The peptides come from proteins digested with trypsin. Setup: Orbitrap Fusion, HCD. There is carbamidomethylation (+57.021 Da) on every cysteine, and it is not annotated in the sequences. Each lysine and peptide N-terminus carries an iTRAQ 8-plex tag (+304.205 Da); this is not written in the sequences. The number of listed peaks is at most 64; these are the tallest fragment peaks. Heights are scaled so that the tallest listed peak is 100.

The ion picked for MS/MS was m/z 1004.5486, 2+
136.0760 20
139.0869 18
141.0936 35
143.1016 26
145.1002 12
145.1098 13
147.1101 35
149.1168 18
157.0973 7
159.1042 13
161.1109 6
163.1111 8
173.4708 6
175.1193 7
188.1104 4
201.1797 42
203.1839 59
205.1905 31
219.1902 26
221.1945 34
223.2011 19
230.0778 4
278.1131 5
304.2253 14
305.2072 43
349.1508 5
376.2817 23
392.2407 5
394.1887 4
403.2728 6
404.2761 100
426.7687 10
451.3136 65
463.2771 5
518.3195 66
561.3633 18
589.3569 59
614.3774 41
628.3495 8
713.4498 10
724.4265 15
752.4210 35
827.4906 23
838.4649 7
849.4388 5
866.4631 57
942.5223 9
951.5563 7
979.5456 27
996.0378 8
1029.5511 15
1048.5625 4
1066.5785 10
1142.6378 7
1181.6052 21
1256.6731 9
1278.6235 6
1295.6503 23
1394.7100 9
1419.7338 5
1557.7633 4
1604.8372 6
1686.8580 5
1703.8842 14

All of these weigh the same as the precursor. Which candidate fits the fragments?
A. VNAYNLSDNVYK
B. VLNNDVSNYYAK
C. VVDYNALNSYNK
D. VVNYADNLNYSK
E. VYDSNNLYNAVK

A fits best. Number of matched b and y ions: 21 for A, 4 for B, 4 for C, 4 for D and 4 for E.

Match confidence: 0.99
Assigned peaks: 451.3136 -> y1+, 614.3774 -> y2+, 713.4498 -> y3+, 827.4906 -> y4+, 942.5223 -> y5+, 1029.5511 -> y6+, 1142.6378 -> y7+, 1256.6731 -> y8+, 1419.7338 -> y9+, 1604.8372 -> y11+, 404.2761 -> b1+, 518.3195 -> b2+, 589.3569 -> b3+, 752.4210 -> b4+, 866.4631 -> b5+, 979.5456 -> b6+, 1066.5785 -> b7+, 1181.6052 -> b8+, 1295.6503 -> b9+, 1394.7100 -> b10+, 1557.7633 -> b11+, 849.4388 -> b5-NH3+, 1048.5625 -> b7-H2O+, 1278.6235 -> b9-NH3+, 376.2817 -> a1+, 561.3633 -> a3+, 724.4265 -> a4+, 838.4649 -> a5+, 951.5563 -> a6+, 996.0378 -> precursor-NH3++, 230.0778 -> int. DN, 278.1131 -> int. YN, 349.1508 -> int. NAY, 136.0760 -> Imm-Y